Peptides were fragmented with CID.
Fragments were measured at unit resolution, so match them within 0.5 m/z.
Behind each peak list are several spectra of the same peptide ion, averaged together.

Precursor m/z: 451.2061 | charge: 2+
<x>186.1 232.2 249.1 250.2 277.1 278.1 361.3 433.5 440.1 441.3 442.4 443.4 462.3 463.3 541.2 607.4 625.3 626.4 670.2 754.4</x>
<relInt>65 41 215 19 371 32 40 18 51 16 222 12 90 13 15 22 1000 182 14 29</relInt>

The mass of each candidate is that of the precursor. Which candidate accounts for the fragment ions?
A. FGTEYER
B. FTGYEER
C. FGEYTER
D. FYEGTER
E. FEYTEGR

The answer is FEYTEGR, option E. b and y ion matches: 1 for A, 3 for B, 1 for C, 3 for D and 9 for E.

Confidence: very strong
Ion assignments: y2 232.2, y3 361.3, y4 462.3, y5 625.3, y6 754.4, b2 277.1, b3 440.1, b4 541.2, b5 670.2, y5-H2O 607.4, a2 249.1, precursor-H2O(2+) 442.4, b3+i 441.3, y4+i 463.3, y5+i 626.4